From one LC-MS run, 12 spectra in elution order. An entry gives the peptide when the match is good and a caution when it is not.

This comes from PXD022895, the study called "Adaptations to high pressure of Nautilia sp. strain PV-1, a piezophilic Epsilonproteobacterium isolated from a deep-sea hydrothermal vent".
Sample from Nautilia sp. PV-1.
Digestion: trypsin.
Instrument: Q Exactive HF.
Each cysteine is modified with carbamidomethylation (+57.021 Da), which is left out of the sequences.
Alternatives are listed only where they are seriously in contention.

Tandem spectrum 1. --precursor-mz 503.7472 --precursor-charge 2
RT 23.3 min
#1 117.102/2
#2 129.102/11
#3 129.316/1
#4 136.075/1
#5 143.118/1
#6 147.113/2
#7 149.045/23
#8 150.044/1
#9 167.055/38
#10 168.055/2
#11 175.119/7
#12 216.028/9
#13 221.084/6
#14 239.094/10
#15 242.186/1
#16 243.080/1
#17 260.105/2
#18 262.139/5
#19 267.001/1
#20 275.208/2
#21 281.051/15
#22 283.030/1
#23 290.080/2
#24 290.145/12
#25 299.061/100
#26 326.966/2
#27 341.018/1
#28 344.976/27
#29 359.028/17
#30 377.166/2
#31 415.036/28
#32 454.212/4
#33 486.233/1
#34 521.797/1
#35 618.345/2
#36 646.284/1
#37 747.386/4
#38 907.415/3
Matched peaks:
129.10: y1-H2O
147.11: y1
260.11: b2
262.14: y2
377.17: y3
454.21: y7++
618.35: y5
747.39: y6
907.42: y7
Call: VCEIKDDK (probable)
Monoisotopic mass: 1005.4801 Da
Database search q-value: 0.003

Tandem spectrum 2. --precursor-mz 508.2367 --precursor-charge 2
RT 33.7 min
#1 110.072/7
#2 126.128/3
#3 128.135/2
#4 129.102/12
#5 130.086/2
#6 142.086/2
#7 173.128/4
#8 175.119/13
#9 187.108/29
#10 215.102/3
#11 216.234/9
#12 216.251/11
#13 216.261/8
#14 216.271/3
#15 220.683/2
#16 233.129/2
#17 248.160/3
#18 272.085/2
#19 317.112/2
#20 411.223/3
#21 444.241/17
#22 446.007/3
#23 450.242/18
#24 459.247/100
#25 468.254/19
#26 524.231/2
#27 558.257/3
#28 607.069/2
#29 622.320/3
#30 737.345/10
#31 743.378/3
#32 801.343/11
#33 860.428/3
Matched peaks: -
Call: no confident match

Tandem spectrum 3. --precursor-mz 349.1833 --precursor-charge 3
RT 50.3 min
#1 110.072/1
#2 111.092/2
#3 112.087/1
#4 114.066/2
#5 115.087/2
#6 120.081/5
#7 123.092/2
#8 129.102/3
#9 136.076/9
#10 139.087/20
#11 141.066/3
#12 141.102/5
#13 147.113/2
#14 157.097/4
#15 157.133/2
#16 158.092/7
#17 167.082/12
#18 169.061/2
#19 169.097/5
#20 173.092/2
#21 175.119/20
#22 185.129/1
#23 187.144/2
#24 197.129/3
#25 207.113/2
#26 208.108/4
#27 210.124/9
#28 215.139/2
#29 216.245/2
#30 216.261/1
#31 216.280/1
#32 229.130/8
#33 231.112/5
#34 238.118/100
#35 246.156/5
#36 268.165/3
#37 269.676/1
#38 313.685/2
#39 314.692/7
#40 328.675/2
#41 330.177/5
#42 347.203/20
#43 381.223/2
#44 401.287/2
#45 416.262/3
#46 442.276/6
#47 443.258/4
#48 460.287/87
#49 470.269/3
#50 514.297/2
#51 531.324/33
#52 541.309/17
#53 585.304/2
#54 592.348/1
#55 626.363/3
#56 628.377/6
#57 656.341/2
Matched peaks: -
Call: unassigned

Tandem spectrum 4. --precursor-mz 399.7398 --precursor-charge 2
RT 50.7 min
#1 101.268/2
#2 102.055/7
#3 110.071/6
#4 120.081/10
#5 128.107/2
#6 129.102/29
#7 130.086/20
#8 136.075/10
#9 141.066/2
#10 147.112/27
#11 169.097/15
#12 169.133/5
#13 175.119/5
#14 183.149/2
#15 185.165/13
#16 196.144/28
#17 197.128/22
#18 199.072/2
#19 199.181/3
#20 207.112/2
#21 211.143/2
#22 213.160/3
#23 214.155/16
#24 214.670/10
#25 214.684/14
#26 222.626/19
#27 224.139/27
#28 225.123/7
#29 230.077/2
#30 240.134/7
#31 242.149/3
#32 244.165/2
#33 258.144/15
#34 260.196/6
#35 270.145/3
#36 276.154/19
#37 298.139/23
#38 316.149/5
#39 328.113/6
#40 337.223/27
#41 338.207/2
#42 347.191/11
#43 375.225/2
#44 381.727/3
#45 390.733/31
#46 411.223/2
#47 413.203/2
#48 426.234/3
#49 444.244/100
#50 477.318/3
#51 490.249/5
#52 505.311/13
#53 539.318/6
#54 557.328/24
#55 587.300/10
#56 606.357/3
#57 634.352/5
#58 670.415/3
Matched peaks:
102.06: immonium E
129.10: y1-H2O
130.09: y1-NH3
147.11: y1
169.10: int PA
183.15: int LP-CO
211.14: int LP
214.16: a2
222.63: y4++
224.14: b2-H2O
225.12: b2-NH3
242.15: b2
258.14: y2-H2O
276.15: y2
298.14: int PAE
337.22: b3-H2O
338.21: b3-NH3
347.19: y3
390.73: precursor-H2O++
411.22: int LPAE
426.23: y4-H2O
444.24: y4
505.31: b5-H2O
539.32: y5-H2O
557.33: y5
634.35: b6-H2O
670.42: y6
Call: QLLPAEK (secure)
Monoisotopic mass: 797.4647 Da
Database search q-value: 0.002

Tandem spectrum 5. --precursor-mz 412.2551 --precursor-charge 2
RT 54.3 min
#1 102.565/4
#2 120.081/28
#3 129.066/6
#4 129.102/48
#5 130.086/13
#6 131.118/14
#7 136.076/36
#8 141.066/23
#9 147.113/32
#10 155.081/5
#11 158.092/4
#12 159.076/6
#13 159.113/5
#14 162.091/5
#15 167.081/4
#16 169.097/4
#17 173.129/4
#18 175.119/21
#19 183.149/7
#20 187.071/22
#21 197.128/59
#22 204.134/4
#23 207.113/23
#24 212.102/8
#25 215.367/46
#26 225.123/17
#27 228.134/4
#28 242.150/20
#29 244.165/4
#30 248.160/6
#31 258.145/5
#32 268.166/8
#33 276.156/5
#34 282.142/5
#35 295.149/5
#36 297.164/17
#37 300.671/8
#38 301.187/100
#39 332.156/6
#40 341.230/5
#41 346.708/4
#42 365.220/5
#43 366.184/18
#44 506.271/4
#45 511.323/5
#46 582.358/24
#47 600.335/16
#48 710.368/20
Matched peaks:
129.10: y1-H2O
130.09: y1-NH3
147.11: y1
204.13: y2
225.12: b2-NH3
242.15: b2
268.17: int IPG
301.19: y3
365.22: int PIPG
511.32: y5
582.36: y6
Call: IQAPIPGK (favoured)

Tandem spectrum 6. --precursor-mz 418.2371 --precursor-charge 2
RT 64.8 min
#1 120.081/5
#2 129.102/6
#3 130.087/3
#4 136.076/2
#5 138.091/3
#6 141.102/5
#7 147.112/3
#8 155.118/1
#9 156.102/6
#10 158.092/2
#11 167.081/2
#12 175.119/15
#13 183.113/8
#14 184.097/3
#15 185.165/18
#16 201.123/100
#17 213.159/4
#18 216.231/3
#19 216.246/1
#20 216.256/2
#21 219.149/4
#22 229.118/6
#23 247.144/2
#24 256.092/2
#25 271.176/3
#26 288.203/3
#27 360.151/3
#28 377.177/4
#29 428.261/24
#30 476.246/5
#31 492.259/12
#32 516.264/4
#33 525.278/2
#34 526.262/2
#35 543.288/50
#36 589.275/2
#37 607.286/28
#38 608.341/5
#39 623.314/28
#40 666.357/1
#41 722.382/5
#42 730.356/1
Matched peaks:
120.08: immonium F
158.09: y1-NH3
175.12: y1
185.17: a2
213.16: b2
360.15: y3-NH3
377.18: y3
476.25: y4
623.31: y5
722.38: y6
Call: IVFVSDR (probable)
Monoisotopic mass: 834.4600 Da
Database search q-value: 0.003

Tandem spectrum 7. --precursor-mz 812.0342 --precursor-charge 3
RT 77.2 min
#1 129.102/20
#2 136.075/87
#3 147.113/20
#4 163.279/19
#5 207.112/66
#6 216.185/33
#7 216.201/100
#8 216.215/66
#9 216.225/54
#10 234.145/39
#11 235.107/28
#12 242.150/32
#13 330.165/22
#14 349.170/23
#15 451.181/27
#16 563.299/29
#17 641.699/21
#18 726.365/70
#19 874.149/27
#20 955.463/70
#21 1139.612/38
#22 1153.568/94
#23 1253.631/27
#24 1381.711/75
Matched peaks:
129.10: y1-H2O
136.08: immonium Y
147.11: y1
207.11: a2
234.15: y2
235.11: b2
330.17: int SEI
349.17: y3
451.18: b4
563.30: y5
726.37: y6
Call: YASEITTDNNGNPTTEYTIDSK (probable)
Monoisotopic mass: 2433.0820 Da
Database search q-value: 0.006

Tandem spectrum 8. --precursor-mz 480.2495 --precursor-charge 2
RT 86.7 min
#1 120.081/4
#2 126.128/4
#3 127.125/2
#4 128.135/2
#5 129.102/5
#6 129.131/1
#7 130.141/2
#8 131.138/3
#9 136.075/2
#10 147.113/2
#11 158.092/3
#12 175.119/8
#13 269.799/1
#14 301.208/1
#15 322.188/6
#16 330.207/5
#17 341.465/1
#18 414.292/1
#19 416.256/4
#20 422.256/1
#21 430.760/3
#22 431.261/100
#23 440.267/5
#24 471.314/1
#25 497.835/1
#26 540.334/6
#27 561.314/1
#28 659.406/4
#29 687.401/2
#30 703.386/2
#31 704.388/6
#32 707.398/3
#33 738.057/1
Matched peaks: -
Call: not identified

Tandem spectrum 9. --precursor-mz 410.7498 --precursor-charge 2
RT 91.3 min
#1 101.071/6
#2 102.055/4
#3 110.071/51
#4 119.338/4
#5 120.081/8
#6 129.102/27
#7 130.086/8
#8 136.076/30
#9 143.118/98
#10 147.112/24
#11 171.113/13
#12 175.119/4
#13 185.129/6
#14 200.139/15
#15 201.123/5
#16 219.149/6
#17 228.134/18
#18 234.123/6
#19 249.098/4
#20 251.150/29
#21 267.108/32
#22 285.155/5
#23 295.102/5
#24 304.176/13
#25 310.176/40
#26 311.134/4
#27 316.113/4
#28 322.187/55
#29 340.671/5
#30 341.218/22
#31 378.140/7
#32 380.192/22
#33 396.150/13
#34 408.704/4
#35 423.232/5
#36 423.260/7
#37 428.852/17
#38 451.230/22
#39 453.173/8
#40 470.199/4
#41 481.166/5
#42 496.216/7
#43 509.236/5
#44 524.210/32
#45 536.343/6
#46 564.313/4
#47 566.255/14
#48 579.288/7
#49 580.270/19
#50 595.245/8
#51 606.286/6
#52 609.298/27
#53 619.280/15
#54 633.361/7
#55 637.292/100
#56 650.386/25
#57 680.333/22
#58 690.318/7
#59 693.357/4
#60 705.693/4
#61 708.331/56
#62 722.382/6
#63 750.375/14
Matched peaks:
129.10: y1-H2O
130.09: y1-NH3
136.08: immonium Y
143.12: a2
147.11: y1
171.11: b2
285.16: b3
310.18: y2
341.22: int LNL
423.26: y3
536.34: y4
633.36: y5-NH3
650.39: y5
Call: GLNLLYK (favoured)

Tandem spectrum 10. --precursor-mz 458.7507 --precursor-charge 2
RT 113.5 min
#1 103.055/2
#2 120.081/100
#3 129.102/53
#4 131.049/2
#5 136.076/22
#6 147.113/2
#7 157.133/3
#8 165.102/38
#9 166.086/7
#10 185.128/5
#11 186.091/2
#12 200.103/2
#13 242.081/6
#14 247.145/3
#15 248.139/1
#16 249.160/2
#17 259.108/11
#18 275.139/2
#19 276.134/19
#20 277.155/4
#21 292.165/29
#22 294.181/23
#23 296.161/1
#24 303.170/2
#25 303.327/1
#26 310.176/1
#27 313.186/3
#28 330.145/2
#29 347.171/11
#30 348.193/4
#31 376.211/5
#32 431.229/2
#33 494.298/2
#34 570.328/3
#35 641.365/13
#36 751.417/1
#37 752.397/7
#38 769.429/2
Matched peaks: -
Call: unassigned

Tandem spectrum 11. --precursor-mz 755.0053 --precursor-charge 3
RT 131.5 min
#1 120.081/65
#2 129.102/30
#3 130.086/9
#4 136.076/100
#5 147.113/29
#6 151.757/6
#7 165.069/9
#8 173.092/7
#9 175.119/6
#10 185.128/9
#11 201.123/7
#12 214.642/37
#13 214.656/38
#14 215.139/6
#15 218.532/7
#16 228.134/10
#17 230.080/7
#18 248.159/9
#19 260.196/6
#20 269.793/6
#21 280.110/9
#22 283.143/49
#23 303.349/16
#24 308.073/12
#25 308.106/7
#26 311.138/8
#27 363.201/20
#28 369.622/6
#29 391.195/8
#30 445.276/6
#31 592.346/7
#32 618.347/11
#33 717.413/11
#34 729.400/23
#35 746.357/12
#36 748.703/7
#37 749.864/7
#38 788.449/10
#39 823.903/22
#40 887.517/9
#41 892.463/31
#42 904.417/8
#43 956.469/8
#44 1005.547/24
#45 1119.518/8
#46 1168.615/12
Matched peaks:
120.08: immonium F
129.10: y1-H2O
130.09: y1-NH3
136.08: immonium Y
147.11: y1
185.13: int AL
260.20: y2
280.11: int CF-CO
283.14: a2
308.07: int M[Oxidation]C
308.11: int CF
311.14: b2
445.28: y4
592.35: y5
729.40: y6
749.86: y12++
892.46: y7
1005.55: y8
1168.62: y9
Call: FYM[Oxidation]CFSDQYLYHFNALK (secure)
Monoisotopic mass: 2261.9914 Da
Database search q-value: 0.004

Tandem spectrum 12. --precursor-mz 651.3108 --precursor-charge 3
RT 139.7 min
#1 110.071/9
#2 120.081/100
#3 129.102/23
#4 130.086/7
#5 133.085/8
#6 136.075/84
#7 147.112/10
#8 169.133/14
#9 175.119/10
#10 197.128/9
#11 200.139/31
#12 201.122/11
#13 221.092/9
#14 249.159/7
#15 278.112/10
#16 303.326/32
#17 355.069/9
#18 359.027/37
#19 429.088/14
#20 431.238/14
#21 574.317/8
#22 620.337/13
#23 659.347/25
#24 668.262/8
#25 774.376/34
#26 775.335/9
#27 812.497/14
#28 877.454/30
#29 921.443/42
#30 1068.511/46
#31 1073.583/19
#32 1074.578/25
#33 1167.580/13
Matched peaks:
110.07: immonium H
120.08: immonium F
129.10: y1-H2O
130.09: y1-NH3
136.08: immonium Y
147.11: y1
221.09: b2
278.11: int NY
431.24: y3
659.35: y5
668.26: b6-H2O
774.38: y6
921.44: y7
1068.51: y8
1167.58: y9
Call: YGTNYSVVFFDIDHFK (secure)
Monoisotopic mass: 1950.9152 Da
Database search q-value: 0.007